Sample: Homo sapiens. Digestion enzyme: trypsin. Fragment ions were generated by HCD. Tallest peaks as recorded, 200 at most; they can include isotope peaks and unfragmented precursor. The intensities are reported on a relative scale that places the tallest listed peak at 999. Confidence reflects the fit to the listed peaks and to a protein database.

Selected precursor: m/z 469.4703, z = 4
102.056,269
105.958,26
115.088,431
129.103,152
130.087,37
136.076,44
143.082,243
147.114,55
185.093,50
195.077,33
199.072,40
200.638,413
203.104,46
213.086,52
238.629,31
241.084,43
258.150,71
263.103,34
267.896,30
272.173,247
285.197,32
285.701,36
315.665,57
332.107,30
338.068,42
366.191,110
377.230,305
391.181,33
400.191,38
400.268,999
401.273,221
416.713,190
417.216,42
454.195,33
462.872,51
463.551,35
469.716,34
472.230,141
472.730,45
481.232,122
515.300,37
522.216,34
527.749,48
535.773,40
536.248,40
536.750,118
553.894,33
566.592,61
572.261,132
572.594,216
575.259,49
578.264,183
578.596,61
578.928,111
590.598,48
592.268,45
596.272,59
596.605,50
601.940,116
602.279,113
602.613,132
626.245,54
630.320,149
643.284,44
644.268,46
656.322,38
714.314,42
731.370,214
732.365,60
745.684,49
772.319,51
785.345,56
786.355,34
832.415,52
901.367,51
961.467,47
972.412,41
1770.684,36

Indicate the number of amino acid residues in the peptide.
It has 16 residues.

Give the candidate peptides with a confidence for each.
AAQRDNEEETTDDPRK 99%

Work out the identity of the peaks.
400.268 -> y(3) | 115.088 -> a(2) | 200.638 -> y(3)++ | 102.056 -> imm E | 143.082 -> b(2) | 401.273 -> y(3) isotope | 731.370 -> y(6) | 416.713 -> y(7)++ | 578.264 -> y(14)+++ | 129.103 -> y(1)-H2O | 630.320 -> y(5) | 472.230 -> y(8)-H2O++ | 602.613 -> y(15)+++ 2nd isotope | 481.232 -> y(8)++ | 536.750 -> y(9)-H2O++ | 601.940 -> y(15)+++ | 602.279 -> y(15)+++ isotope | 578.928 -> y(14)+++ 2nd isotope | 366.191 -> y(6)++ | 258.150 -> y(4)++ | 578.596 -> y(14)+++ isotope | 315.665 -> y(5)++ | 785.345 -> b(7) | 147.114 -> y(1) | 213.086 -> int. DP | 832.415 -> y(7) | 185.093 -> int. DP-CO | 961.467 -> y(8) | 203.104 -> int. TT | 472.730 -> y(8)-H2O++ isotope | 417.216 -> y(7)++ isotope | 656.322 -> b(6) | 130.087 -> y(1)-NH3 | 515.300 -> y(4) | 522.216 -> b(9)++ | 786.355 -> b(7) isotope | 332.107 -> int. TDD

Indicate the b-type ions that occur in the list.
b2, b6, b7 and b9.

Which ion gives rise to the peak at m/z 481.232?
The ion at m/z 481.232 is y(8)++, corresponding to the last 8 residues (ETTDDPRK), charge 2+.

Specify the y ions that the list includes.
y1, y3, y4, y5, y6, y7, y8, y14 and y15.

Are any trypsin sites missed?
n = 2; after R4 and R15.